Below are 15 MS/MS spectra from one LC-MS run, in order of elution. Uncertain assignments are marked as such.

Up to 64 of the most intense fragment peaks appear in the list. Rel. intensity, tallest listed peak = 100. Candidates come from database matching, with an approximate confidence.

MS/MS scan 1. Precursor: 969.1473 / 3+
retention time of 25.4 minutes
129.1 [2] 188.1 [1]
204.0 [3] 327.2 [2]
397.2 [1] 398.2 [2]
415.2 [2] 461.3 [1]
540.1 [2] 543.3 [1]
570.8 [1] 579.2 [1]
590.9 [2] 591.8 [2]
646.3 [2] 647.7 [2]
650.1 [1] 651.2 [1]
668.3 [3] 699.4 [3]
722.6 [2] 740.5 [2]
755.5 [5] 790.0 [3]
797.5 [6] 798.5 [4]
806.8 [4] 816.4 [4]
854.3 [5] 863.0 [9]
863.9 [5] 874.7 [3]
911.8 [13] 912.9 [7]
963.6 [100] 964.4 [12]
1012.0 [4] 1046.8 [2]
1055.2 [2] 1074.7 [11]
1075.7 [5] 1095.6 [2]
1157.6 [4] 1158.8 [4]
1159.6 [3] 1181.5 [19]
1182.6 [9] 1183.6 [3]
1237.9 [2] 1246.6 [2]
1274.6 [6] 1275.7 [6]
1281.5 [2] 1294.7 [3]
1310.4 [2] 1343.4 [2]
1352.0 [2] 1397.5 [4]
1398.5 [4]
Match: QSQAQSKPTTPEKAELPN(+0.98)GDHAQSGLGK (confidence 75%); else QSQAQSKPTTPEKAELPNGDHAQ(+0.98)SGLGK (confidence 5%)
Neutral mass: 2904.420 Da
Ions assigned under the best match: 204.0 y2, 398.2 b4-NH3, 543.3 b5, 806.8 b15++, 863.0 b16++, 911.8 b17++, 1055.2 b20++, 1074.7 y21++, 1181.5 y12, 1182.6 y12 M+1, 1294.7 y13, 1352.0 b26++

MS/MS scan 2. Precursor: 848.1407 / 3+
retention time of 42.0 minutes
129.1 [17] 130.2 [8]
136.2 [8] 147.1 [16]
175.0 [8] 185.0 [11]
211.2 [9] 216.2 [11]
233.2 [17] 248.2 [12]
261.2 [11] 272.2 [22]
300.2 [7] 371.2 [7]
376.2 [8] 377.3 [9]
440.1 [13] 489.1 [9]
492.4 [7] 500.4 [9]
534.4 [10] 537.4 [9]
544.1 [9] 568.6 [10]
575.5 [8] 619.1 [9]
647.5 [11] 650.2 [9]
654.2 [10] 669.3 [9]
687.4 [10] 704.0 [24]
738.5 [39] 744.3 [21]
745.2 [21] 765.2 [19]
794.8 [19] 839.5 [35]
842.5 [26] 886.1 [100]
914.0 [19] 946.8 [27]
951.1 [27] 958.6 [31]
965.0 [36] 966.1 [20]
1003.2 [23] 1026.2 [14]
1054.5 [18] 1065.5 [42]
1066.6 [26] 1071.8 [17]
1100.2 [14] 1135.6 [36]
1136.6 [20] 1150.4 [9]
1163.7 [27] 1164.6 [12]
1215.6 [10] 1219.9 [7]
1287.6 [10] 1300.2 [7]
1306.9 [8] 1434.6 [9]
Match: TGLQHLAPAHPLGLPVANGPAKEPR picked at isotope +1 (confidence 70%)
Neutral mass: 2541.400 Da (M+1 peak)
Ions assigned: 175.0 y1, 272.2 y2 or b3, 537.4 b5, 568.6 y11++, 575.5 y17+++, 619.1 b12++, 647.5 b13++, 650.2 b6, 669.3 y20+++, 704.0 b14++, 946.8 y19++, 1003.2 y20++, 1219.9 b12-NH3

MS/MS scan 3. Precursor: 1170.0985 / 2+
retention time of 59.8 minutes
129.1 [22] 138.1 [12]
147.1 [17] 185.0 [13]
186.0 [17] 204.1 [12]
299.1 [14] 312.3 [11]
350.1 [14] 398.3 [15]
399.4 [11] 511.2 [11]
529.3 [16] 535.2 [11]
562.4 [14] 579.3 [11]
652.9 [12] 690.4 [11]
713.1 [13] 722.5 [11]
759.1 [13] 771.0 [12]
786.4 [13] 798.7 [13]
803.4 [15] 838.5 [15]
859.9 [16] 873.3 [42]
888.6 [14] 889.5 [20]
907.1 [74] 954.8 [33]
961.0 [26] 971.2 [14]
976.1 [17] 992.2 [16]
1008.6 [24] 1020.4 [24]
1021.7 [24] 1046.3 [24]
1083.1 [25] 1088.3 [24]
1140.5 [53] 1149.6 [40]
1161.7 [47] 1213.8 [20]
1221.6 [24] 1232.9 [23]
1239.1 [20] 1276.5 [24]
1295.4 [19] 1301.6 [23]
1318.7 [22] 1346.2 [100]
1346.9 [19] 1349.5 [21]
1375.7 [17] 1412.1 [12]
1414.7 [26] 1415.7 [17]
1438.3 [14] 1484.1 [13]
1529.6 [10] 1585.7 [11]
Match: AINVLLEGNPDTHSWEMVGKK picked at isotope +1 (confidence 98%)
Neutral mass: 2338.182 Da (M+1 peak)
Ions assigned: 129.1 y1-H2O, 147.1 y1, 185.0 b2, 299.1 b3, 398.3 b4, 511.2 b5, 562.4 y5, 954.8 b17++, 971.2 y17++, 1020.4 y18++, 1021.7 b10, 1414.7 y12, 1415.7 y12 M+1, 1585.7 y14

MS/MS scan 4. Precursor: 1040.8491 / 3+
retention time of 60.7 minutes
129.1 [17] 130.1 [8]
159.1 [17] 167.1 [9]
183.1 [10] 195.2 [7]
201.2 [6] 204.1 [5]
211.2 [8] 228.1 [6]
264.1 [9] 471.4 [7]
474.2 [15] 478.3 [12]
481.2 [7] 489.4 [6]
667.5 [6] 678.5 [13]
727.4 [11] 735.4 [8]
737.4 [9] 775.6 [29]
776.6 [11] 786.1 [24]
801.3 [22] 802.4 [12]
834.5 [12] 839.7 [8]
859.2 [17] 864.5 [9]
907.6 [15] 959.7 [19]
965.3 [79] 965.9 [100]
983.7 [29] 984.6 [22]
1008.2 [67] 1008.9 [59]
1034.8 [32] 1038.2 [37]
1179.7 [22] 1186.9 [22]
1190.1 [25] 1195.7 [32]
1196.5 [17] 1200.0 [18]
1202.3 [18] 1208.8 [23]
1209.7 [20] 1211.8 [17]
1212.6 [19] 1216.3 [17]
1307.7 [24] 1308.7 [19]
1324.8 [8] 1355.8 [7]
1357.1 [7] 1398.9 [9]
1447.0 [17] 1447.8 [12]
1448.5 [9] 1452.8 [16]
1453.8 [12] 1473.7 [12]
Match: VKEVHDELEDLPS(+79.97)PPPPLSPPPTTSPHK (confidence 90%)
Neutral mass: 3119.525 Da
Ions assigned: 129.1 y1-H2O, 211.2 b2-NH3, 228.1 b2, 481.2 y9++, 678.5 y13++, 727.4 y14++, 737.4 b13-H3PO4++, 775.6 y15++, 786.1 b14-H3PO4++, 834.5 b15-H3PO4++, 859.2 y16++, 864.5 y8, 907.6 y17++, 965.3 y26+++, 1008.2 precursor-H3PO4+++, 1034.8 precursor-H2O+++, 1307.7 b11, 1308.7 b11 M+1, 1355.8 y13, 1447.0 y26++, 1452.8 y14, 1453.8 y14 M+1, 1473.7 b13-H3PO4

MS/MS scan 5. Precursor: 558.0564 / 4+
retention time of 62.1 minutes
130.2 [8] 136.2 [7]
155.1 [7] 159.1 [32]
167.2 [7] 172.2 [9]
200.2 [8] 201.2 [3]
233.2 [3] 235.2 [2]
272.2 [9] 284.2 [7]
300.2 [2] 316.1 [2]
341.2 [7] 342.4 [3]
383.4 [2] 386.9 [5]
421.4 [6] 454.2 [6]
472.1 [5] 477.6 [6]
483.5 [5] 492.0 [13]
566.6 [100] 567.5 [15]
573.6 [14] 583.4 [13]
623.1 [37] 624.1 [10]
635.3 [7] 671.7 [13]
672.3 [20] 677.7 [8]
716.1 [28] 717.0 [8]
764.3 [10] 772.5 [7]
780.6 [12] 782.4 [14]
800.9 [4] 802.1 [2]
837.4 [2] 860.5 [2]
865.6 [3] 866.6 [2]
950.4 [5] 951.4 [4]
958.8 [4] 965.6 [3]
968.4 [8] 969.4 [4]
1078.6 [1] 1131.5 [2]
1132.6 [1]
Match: KSTSSIPPSPLACPPVPTPPPR picked at isotope +3 (confidence 98%)
Neutral mass: 2228.196 Da (M+3 peak)
Ions assigned: 159.1 b3++, 272.2 y2, 284.2 y5++, 300.2 b3-NH3, 492.0 b10++, 566.6 y11++, 623.1 y12++, 635.3 b13++, 671.7 y13++, 780.6 b8-H2O, 782.4 b16++, 860.5 y8, 965.6 b10-NH3, 1131.5 y11, 1132.6 y11 M+1

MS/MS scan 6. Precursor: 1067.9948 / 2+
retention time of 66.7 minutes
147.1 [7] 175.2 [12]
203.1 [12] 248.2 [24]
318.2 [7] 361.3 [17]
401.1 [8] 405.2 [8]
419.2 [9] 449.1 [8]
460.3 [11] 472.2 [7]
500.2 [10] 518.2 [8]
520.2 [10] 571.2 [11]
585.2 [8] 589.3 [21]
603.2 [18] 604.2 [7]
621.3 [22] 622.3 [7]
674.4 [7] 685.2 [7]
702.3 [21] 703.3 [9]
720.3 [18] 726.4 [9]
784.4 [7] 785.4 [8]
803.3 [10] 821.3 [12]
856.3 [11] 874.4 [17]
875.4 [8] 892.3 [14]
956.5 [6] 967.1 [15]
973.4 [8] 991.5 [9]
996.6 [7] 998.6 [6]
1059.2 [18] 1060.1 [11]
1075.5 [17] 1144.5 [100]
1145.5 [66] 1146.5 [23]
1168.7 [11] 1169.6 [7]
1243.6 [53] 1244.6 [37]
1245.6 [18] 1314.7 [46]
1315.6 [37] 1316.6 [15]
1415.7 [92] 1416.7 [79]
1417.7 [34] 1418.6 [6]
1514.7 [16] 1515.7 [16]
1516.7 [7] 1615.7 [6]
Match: AMS(-18.01)DDTVTAVCCTLH(+15.99)EVITK (confidence 85%)
Neutral mass: 2133.975 Da
Ions assigned: 147.1 y1, 175.2 a2, 203.1 b2, 248.2 y2, 361.3 y3, 460.3 y4, 585.2 b6-H2O, 589.3 y5, 603.2 b6, 604.2 b6 M+1, 674.4 a7, 685.2 b7-NH3, 702.3 b7, 703.3 b7 M+1, 785.4 b8-H2O, 803.3 b8, 856.3 b9-H2O, 874.4 b9, 875.4 b9 M+1, 956.5 y8, 967.1 y18++, 973.4 b10, 1059.2 precursor-H2O++, 1144.5 y10-H2O, 1145.5 y10-H2O M+1, 1243.6 y11-H2O, 1244.6 y11-H2O M+1, 1314.7 y12-H2O, 1315.6 y12-H2O M+1, 1415.7 y13-H2O, 1416.7 y13-H2O M+1, 1514.7 y14-H2O, 1615.7 y15-H2O

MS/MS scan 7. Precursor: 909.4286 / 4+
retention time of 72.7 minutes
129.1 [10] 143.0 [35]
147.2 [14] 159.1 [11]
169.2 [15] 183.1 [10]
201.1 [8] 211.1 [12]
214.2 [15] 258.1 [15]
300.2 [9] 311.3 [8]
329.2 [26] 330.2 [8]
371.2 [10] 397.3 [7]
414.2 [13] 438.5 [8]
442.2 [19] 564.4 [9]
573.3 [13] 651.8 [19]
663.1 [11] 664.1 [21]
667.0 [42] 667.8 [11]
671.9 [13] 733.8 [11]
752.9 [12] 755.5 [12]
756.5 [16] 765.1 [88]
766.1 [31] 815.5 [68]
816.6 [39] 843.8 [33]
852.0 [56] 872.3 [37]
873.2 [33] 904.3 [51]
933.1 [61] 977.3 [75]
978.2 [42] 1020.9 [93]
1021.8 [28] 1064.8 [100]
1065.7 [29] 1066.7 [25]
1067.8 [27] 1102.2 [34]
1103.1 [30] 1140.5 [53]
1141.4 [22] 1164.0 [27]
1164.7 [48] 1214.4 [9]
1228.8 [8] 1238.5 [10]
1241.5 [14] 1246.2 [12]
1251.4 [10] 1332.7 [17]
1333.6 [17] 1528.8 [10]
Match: AAADLMTYCDAHACEDPLITPVPTSENPFREKK picked at isotope +1 (confidence 70%); else AAADLMTYCDAHACEDPLITPVPTSEN(+0.98)PFREKK (confidence 20%)
Neutral mass: 3633.685 Da (M+1 peak)
Ions assigned under the best match: 129.1 y1-H2O, 143.0 b2, 147.2 y1, 214.2 b3, 258.1 y2-NH3, 311.3 b4-H2O, 329.2 b4, 414.2 a5, 442.2 b5, 573.3 b6, 651.8 y17+++, 667.0 y11++, 765.1 y13++, 815.5 y14++, 872.3 y15++, 933.1 y25+++, 977.3 y17++, 1102.2 b21++, 1164.7 y31+++, 1241.5 b24-H2O++, 1332.7 y11, 1333.6 y11 M+1, 1528.8 y13

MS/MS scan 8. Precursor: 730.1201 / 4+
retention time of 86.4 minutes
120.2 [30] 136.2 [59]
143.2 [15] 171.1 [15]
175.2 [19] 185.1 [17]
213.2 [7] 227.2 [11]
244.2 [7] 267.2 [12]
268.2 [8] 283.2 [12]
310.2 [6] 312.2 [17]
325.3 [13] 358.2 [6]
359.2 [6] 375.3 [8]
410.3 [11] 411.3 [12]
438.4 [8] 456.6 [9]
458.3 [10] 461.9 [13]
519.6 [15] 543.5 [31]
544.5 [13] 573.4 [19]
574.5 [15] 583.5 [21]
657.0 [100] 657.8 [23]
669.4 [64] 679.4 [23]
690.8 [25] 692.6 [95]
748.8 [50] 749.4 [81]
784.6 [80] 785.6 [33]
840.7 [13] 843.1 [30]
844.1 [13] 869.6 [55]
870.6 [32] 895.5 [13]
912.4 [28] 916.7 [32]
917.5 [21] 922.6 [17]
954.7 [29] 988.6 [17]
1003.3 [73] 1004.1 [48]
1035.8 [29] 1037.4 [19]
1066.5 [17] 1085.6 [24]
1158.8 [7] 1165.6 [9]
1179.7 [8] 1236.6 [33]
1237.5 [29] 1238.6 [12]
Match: VASDTQFYPGLGLALAFQDGSVHMVHR picked at isotope +1 (confidence 99%)
Neutral mass: 2916.451 Da (M+1 peak)
Ions assigned: 120.2 imm. F, 136.2 imm. Y, 143.2 a2, 171.1 b2, 175.2 y1, 312.2 y2, 375.3 b7++, 411.3 y3, 461.9 y8++, 583.5 y10++, 657.0 y11++, 669.4 y19+++, 679.4 y5, 692.6 y12++, 748.8 y13++, 784.6 y14++, 869.6 y16++, 895.5 b8-NH3, 912.4 b8, 922.6 y8, 954.7 y18++, 1003.3 y19++, 1037.4 y9, 1066.5 b10, 1165.6 y10, 1236.6 b12, 1237.5 b12 M+1

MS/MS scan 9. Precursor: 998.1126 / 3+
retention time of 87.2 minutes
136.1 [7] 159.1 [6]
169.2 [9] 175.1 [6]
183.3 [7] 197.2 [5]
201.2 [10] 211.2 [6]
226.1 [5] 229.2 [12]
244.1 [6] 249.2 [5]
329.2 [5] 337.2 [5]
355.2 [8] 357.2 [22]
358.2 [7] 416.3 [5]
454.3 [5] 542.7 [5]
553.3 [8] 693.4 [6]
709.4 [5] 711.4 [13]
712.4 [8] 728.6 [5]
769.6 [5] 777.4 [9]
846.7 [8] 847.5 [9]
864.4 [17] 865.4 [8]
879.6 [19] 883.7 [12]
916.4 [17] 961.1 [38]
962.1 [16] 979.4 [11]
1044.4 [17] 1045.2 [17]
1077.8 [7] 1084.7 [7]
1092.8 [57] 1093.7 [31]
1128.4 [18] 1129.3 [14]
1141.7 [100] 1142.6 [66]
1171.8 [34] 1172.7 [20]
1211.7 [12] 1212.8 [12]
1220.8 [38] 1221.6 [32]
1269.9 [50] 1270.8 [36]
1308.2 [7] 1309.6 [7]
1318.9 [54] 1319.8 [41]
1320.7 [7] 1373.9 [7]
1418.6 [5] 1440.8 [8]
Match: LDQPVSAPPS(+79.97)PRDISMEIDSPENMMR (confidence 95%)
Neutral mass: 2991.316 Da
Ions assigned: 175.1 y1, 201.2 a2, 211.2 b2-H2O, 229.2 b2, 329.2 a3, 357.2 b3, 358.2 b3 M+1, 454.3 b4, 553.3 b5, 693.4 b7-H2O, 711.4 b7, 712.4 b7 M+1, 728.6 b14-H3PO4++, 777.4 y6, 864.4 y7, 865.4 y7 M+1, 879.6 y23+++, 961.1 y16++, 979.4 y8, 1044.4 y17++ or y18-H3PO4++, 1092.8 y19-H3PO4++ or y18++, 1128.4 y20-H3PO4++, 1141.7 y19++, 1171.8 y21-H3PO4++, 1211.7 y21-H2O++, 1220.8 y21++, 1309.6 y23-H2O++, 1318.9 y23++, 1440.8 b13

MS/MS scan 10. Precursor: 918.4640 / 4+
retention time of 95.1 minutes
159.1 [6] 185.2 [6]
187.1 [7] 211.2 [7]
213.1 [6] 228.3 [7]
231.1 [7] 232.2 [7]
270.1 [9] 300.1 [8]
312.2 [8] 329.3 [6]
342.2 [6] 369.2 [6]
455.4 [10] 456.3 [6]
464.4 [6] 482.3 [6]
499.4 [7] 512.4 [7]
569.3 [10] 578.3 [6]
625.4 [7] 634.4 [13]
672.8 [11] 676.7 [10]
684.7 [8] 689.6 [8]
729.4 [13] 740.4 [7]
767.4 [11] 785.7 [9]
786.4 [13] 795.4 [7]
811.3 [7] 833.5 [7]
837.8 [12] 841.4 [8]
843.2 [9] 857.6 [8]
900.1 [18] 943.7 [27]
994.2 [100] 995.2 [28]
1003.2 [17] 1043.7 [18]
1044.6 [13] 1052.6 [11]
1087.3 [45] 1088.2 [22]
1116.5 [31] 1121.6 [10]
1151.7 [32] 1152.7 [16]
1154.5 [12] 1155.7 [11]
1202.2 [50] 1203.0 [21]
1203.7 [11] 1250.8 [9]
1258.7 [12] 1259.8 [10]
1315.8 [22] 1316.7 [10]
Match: QSLGLSLNNLNITESVTSDILLDDTGDATGHKDGR picked at isotope +1 (confidence 98%)
Neutral mass: 3669.827 Da (M+1 peak)
Ions assigned: 312.2 b3-NH3, 329.3 b3, 369.2 b4-NH3, 482.3 b5-NH3, 499.4 b5, 569.3 b6-NH3, 634.4 b12++, 672.8 y13++, 729.4 y14++, 795.4 b8-H2O, 841.4 y8, 900.1 y17++, 943.7 y18++, 994.2 y19++ or b19++, 1043.7 y20++, 1087.3 y21++, 1151.7 y22++, 1154.5 b11, 1202.2 y23++, 1258.7 y24++, 1315.8 y25++

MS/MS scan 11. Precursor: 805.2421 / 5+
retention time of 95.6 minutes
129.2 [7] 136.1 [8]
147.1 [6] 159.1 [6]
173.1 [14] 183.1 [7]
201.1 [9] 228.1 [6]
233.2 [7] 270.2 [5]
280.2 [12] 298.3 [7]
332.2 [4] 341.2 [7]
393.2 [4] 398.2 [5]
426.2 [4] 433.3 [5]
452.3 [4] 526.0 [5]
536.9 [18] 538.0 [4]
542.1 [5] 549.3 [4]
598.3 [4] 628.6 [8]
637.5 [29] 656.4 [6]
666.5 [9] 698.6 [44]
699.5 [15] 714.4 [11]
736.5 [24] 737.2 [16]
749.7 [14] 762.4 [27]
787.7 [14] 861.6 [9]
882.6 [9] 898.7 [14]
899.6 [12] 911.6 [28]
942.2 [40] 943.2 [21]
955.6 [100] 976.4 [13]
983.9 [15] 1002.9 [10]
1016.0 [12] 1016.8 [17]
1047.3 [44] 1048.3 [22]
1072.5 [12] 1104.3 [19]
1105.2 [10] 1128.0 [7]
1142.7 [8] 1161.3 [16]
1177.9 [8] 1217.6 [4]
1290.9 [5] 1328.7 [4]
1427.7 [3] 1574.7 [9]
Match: YSVTGPGADQPPTGIFIINPISGQLSVTKPLDRELIAR picked at isotope +1 (confidence 85%); else YSVTGPGADQPPTGIFIIN(+0.98)PISGQLSVTKPLDRELIAR (confidence 5%)
Neutral mass: 4021.174 Da (M+1 peak)
Ions assigned under the best match: 228.1 y2-H2O, 233.2 b2-H2O, 332.2 b3-H2O, 341.2 y3-H2O, 433.3 b4-H2O, 542.1 y9++, 656.4 y11++, 698.6 y19+++, 736.5 y20+++, 749.7 y13++, 898.7 y16++ or y24+++, 942.2 y17++, 976.4 b10, 983.9 y27+++, 1016.0 y28+++, 1047.3 y19++, 1104.3 y20++, 1290.9 y23++, 1328.7 b14

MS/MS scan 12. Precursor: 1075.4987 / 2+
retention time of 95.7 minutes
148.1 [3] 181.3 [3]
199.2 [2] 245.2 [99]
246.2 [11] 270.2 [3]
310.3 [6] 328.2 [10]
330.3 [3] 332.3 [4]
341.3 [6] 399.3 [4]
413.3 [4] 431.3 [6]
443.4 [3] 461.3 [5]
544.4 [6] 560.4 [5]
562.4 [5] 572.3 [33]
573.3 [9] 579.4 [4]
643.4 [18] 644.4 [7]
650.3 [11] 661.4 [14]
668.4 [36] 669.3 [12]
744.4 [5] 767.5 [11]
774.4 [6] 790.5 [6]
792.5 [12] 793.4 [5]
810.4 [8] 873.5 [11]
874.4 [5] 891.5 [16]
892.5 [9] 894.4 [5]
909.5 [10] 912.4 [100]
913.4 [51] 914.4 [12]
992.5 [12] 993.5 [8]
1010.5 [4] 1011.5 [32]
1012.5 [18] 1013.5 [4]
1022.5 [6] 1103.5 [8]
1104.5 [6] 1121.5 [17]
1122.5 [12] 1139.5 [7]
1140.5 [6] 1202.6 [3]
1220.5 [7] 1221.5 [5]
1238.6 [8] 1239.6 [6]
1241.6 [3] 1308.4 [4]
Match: TFTVTEMVTEVPGDAPTEPE (confidence 90%)
Neutral mass: 2148.983 Da
Specificity: one end was not made by the enzyme
Ions assigned: 148.1 y1, 245.2 y2, 332.3 b3-H2O, 431.3 b4-H2O, 572.3 y5, 573.3 y5 M+1, 643.4 y6, 644.4 y6 M+1, 661.4 b6-H2O, 792.5 b7-H2O, 810.4 b7, 891.5 b8-H2O, 892.5 b8-H2O M+1, 894.4 y9-H2O, 909.5 b8, 912.4 y9, 913.4 y9 M+1, 992.5 b9-H2O, 1010.5 b9, 1011.5 y10, 1012.5 y10 M+1, 1121.5 b10-H2O, 1122.5 b10-H2O M+1, 1139.5 b10, 1238.6 b11, 1239.6 b11 M+1, 1241.6 y12

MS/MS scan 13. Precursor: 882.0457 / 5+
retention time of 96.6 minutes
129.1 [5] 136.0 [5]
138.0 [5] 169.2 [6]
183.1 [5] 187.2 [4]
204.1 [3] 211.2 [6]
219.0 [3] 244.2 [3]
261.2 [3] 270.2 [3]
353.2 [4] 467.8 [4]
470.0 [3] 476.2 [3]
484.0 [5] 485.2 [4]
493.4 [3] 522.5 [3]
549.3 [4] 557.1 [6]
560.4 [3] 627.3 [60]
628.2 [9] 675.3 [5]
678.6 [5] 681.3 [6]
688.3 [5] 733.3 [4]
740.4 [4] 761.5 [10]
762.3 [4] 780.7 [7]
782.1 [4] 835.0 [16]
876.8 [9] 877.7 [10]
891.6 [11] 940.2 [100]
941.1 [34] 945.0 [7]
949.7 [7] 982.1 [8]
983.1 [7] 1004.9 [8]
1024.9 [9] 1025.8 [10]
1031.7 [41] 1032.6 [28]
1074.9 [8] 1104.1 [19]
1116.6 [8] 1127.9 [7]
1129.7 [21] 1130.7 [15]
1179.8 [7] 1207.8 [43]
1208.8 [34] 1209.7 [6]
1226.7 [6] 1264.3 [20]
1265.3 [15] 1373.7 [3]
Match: AFLSHGGLNSIFETMYHGVPVVGIPLFGDHYDTMTRVQAK picked at isotope +1 (confidence 90%)
Neutral mass: 4405.192 Da (M+1 peak)
Ions assigned: 129.1 y1-H2O, 136.0 imm. Y, 219.0 b2, 467.8 y8++, 549.3 b11++, 761.5 y13++, 835.0 y14++, 891.6 y15++, 940.2 y16++, 982.1 b18++, 1024.9 y18++, 1031.7 b19++, 1129.7 b21++, 1207.8 b23++, 1226.7 b12-H2O, 1264.3 b24++, 1373.7 b13

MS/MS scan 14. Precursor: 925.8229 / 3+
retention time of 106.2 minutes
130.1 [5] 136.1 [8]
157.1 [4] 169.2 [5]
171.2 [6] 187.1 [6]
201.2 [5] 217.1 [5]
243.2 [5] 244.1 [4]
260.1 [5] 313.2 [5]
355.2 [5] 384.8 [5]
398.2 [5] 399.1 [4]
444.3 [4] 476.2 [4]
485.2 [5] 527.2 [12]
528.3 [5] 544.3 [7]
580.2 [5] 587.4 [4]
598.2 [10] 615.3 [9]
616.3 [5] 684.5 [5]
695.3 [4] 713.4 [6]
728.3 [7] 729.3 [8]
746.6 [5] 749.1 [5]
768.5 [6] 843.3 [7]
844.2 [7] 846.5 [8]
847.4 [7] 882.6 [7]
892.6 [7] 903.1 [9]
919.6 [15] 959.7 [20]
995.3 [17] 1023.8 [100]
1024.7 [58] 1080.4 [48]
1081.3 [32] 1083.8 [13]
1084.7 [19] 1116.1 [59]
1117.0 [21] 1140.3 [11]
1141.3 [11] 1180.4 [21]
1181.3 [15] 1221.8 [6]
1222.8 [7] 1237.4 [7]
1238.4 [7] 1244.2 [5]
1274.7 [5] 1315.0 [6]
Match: AGDGNEAIGALIQNYIREIEELRTK picked at isotope +2 (confidence 98%)
Neutral mass: 2774.447 Da (M+2 peak)
Ions assigned: 130.1 y1-NH3, 136.1 imm. Y, 398.2 b5-NH3, 527.2 b6-NH3, 528.3 b6-NH3 M+1, 544.3 b6, 598.2 b7-NH3, 615.3 b7, 728.3 b8, 846.5 y13++, 903.1 y14++, 919.6 precursor-H2O+++, 959.7 y15++, 995.3 y16++, 1023.8 y17++, 1080.4 y18++, 1116.1 y19++, 1180.4 y20++, 1237.4 y21++

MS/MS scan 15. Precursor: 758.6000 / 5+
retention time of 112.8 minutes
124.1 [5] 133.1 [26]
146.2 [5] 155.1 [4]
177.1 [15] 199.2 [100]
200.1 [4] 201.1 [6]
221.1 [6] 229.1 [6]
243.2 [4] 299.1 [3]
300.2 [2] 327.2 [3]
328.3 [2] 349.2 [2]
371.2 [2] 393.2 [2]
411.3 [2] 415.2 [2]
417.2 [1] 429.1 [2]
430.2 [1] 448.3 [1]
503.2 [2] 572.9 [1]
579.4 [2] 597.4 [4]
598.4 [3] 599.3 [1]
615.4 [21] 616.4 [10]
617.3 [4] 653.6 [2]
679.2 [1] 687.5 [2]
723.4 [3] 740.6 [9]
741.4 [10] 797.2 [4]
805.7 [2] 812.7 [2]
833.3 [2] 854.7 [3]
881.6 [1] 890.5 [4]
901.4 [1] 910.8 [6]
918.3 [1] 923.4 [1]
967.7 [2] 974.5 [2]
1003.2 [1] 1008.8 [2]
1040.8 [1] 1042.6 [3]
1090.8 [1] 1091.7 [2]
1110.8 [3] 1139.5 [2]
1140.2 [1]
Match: VEAASGFTSEEKDPEEFLNILFHDILRVEPLLK picked at isotope +3 (confidence 85%)
Neutral mass: 3787.964 Da (M+3 peak)
Ions assigned: 177.1 b4-H2O++, 201.1 a2, 229.1 b2, 243.2 y2-NH3, 371.2 b4, 740.6 y12++, 797.2 y13++, 854.7 y7, 910.8 y15++, 1008.8 y25+++, 1139.5 y29+++

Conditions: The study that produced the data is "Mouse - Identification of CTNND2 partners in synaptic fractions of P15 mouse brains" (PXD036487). Sampled organism(s): Mus musculus. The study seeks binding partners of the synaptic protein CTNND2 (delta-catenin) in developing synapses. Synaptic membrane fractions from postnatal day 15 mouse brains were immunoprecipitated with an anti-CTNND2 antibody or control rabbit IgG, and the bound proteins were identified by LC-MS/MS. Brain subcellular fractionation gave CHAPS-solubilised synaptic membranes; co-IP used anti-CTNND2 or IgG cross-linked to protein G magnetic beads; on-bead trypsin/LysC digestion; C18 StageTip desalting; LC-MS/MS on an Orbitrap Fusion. The sample: strain: Swiss; material: brain synaptic membrane fraction; time: postnatal day 15. Digestion enzyme: trypsin. Instrument: Orbitrap Fusion; fragmentation: HCD. Fragment tolerance: 0.5 m/z.